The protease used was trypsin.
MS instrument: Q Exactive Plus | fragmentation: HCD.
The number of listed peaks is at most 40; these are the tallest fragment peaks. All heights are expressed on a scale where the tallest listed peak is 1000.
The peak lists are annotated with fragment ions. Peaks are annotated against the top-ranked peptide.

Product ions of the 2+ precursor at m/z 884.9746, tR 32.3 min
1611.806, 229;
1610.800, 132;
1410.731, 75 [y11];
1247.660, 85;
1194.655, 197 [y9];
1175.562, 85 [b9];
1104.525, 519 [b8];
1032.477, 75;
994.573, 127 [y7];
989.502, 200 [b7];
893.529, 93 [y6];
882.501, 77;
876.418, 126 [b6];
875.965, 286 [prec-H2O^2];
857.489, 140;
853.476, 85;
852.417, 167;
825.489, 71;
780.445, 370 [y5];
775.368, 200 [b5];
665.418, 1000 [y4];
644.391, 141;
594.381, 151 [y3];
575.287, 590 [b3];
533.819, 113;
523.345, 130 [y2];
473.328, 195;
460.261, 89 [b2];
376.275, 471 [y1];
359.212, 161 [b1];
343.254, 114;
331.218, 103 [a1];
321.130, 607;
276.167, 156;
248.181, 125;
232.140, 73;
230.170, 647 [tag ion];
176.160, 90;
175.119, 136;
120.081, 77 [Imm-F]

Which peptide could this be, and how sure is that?
[TMT6plex]-ETDAETLN[Deamidated]AAFK[TMT6plex]
How sure: secure

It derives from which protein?
Glyceraldehyde-3-phosphate dehydrogenase (gap, A0A6P1ZG86), residues 252 to 263.

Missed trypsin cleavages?
No, none.

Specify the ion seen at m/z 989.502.
m/z 989.502 is labelled b7, which refers to the first 7 residues (ETDAETL), charge 1+.

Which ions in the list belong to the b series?
b1, b2, b3, b5, b6, b7, b8 and b9.